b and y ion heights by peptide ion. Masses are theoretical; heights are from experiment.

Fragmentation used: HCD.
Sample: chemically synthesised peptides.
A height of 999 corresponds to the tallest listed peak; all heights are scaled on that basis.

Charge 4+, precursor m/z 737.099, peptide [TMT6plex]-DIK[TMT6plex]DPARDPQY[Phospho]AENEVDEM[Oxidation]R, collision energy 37
(465.787,999) = b4(2+)
(457.266,350) = b8(3+)
(761.035,110) = b15(3+)
(175.119,100) = y1
(613.313,100) = b11(3+)
(685.396,100) = b8(2+)
(718.021,100) = b14(3+)
(532.303,80) = b10(3+)
(832.400,70) = b17(3+)
(322.154,60) = y2
(345.197,60) = b1
(451.197,60) = y3
(680.006,60) = b13(3+)
(636.992,50) = b12(3+)
(418.924,40) = b7(3+)
(549.832,30) = b6(2+)
(566.224,30) = y4
(665.292,30) = y5
(908.378,30) = y7
(1008.412,30) = y16(2+)
(408.273,20) = b3(2+)
(458.281,20) = b2
(489.617,20) = b9(3+)
(627.882,20) = b7(2+)
(797.951,20) = b10(2+)
(919.466,20) = b11(2+)
(1019.506,20) = b13(2+)
(1108.458,20) = y9
(794.058,10) = b16(3+)
(875.414,10) = b18(3+)
(924.426,10) = b19(3+)
(954.985,10) = b12(2+)
(1076.527,10) = b14(2+)
(1141.049,10) = b15(2+)
(1576.599,10) = y12

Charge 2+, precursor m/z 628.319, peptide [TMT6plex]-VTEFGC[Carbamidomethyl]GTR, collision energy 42
(175.119,999) = y1
(559.329,629) = b3
(329.239,460) = b1
(697.309,330) = y6
(927.399,260) = y8
(763.419,210) = b5
(430.286,200) = b2
(706.397,190) = b4
(333.188,120) = y3
(550.240,110) = y5
(826.351,80) = y7
(276.167,70) = y2
(923.449,70) = b6
(493.219,60) = y4
(980.471,60) = b7

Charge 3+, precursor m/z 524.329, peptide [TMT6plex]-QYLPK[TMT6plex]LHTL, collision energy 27
(601.389,999) = b6(2+)
(544.847,420) = b5(2+)
(669.919,390) = b7(2+)
(233.150,170) = y2
(521.292,150) = b2
(370.208,130) = y3
(469.305,110) = y6(2+)
(634.376,80) = b3
(483.293,40) = y4
(937.603,40) = y6
(132.102,20) = y1
(358.229,20) = b1

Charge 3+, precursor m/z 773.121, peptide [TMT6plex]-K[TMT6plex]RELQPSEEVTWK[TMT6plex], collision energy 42
(376.276,999) = y1
(562.355,559) = y2
(663.403,539) = y3
(778.446,460) = b9(2+)
(713.925,300) = b8(2+)
(557.361,230) = b5(2+)
(493.332,220) = b4(2+)
(762.471,190) = y4
(587.428,150) = b1
(436.790,140) = b3(2+)
(1204.641,120) = y8
(649.403,90) = b7(2+)
(891.514,90) = y5
(1113.714,90) = b5
(372.268,60) = b2(2+)
(1107.588,60) = y7
(1555.884,60) = b9
(605.887,50) = b6(2+)
(827.980,50) = b10(2+)
(878.504,50) = b11(2+)
(985.656,50) = b4
(743.529,40) = b2
(1020.556,40) = y6

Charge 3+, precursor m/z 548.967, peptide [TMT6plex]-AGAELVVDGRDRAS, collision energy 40
(331.172,999) = y6(2+)
(558.308,759) = b4
(671.393,519) = b5
(333.188,180) = y3
(429.266,170) = b3
(770.461,170) = b6
(984.556,120) = b8
(544.296,100) = y10(2+)
(301.207,70) = b1
(656.857,70) = b11(2+)
(448.215,60) = y4
(661.338,60) = y6
(672.847,50) = y13(2+)
(358.229,40) = b2
(106.050,20) = y1
(388.686,20) = y7(2+)
(438.220,20) = y8(2+)
(487.754,20) = y9(2+)
(869.529,20) = b7
(177.087,10) = y2
(599.343,10) = b10(2+)
(608.818,10) = y11(2+)
(776.365,10) = y7
(875.433,10) = y8